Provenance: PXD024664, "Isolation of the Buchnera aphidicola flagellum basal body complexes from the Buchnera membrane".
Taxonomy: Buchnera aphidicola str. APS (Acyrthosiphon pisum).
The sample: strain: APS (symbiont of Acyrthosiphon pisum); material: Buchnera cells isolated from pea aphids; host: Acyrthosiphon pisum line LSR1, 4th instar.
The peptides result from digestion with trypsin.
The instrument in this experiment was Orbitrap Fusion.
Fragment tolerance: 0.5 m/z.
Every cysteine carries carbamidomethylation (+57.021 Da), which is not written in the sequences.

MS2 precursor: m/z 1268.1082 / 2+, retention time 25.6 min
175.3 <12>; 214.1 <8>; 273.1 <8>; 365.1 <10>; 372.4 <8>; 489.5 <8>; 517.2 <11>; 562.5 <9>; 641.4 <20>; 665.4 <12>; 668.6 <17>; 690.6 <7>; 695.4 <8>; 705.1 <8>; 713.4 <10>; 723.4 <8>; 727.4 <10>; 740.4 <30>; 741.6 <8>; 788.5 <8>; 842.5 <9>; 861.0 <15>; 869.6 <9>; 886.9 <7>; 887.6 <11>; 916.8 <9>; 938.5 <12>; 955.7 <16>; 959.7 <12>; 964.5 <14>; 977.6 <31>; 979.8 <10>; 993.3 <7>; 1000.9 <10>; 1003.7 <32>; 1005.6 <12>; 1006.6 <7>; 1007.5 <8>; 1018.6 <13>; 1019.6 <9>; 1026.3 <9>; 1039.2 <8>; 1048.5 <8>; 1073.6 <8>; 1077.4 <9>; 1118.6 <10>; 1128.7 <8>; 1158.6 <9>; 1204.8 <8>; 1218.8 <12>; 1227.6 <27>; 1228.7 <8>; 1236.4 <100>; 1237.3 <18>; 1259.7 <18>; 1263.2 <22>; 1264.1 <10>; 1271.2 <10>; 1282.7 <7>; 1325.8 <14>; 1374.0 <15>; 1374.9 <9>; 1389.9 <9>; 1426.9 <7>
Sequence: GSHTGSNVFM[+15.9949]KPASDGTGIIAGGAMR
Estimated probability: 75%
Runners-up: GSHTGSNVFMKPASDGTGIIAGGAM[+15.9949]R (20%)
The site of the modification is ambiguous.
Neutral mass: 2534.202 Da
Assigned peaks under the best match: 1003.7 -> y11; 740.4 -> b8; 641.4 -> b7; 1259.7 -> b12; 1374.0 -> y15; 175.3 -> y1; 887.6 -> b9; 1118.6 -> y12; 562.5 -> y6; 1374.9 -> y15 13C; 869.6 -> b9-H2O; 1077.4 -> y22 2+; 741.6 -> b8 13C; 723.4 -> b8-NH3; 788.5 -> y8